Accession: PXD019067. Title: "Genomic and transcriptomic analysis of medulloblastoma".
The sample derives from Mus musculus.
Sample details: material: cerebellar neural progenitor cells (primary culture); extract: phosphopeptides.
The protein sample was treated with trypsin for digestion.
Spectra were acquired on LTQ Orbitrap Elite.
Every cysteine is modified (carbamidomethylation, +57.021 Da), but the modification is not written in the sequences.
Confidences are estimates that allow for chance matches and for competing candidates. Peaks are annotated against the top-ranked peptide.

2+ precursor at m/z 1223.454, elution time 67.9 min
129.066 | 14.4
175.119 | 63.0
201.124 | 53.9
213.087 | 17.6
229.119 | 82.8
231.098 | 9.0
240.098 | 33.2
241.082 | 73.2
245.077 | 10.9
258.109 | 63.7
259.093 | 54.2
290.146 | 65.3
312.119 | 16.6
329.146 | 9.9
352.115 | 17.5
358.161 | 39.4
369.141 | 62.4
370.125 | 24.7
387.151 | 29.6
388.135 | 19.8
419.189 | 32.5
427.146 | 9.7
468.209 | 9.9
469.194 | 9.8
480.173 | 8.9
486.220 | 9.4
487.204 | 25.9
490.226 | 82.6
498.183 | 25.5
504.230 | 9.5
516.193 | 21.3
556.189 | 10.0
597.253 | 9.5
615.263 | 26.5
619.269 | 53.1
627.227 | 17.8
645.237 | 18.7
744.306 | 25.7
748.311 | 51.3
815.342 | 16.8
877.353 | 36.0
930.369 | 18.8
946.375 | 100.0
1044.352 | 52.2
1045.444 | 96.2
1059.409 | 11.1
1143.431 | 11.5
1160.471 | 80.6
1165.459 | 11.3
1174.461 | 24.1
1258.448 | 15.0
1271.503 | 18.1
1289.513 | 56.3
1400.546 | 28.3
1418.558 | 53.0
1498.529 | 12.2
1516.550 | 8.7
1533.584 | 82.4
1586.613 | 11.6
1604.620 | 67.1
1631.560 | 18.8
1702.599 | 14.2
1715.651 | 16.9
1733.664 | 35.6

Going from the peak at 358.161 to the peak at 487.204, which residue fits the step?
Spacing 129.043 -> glutamate (E), residue mass 129.043.

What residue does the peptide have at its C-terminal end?
Arginine, i.e. R.

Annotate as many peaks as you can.
175.12: y1 +R | 290.15: y2 +D | 419.19: y3 +E | 490.23: y4 +A | 619.27: y5 +E | 748.31: y6 +E | 877.35: y7 +E | 1044.35: y8 +S(ph) | 1143.43: y9 +V | 1258.45: y10 +D | 1631.56: y13 +DEE | 1702.60: y14 +A | 229.12: b2 +VE | 358.16: b3 +E | 487.20: b4 +E | 615.26: b5 +Q | 744.31: b6 +E | 815.34: b7 +A | 930.37: b8 +D | 1059.41: b9 +E | 946.38: y8-H3PO4 | 1045.44: y9-H3PO4 | 1160.47: y10-H3PO4 | 1289.51: y11-H3PO4 | 1418.56: y12-H3PO4 | 1498.53: y12-H2O | 1533.58: y13-H3PO4 | 1604.62: y14-H3PO4 | 1733.66: y15-H3PO4 | 469.19: b4-H2O | 597.25: b5-H2O | 201.12: a2 | 1174.46: precursor-H3PO4++ | 231.10: internal EE-CO | 240.10: internal EQ-H2O | 241.08: internal EE-H2O | 245.08: internal DE | 258.11: internal EQ | 259.09: internal EE | 329.15: internal QEA | 369.14: internal EEQ-H2O | 370.13: internal EEE-H2O | 387.15: internal EEQ | 388.14: internal EEE | 516.19: internal EEEQ

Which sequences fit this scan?
VEEEQEADEEDVS(ph)EEEAEDR (confidence 99%)

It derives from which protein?
Thioredoxin-related transmembrane protein 1 (Tmx1, Q8VBT0), residues 233 to 252.

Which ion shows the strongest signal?
The annotation at m/z 946.375 is y8-H3PO4, which stands for the last 8 residues (SEEEAEDR), charge 1+ after loss of phosphoric acid.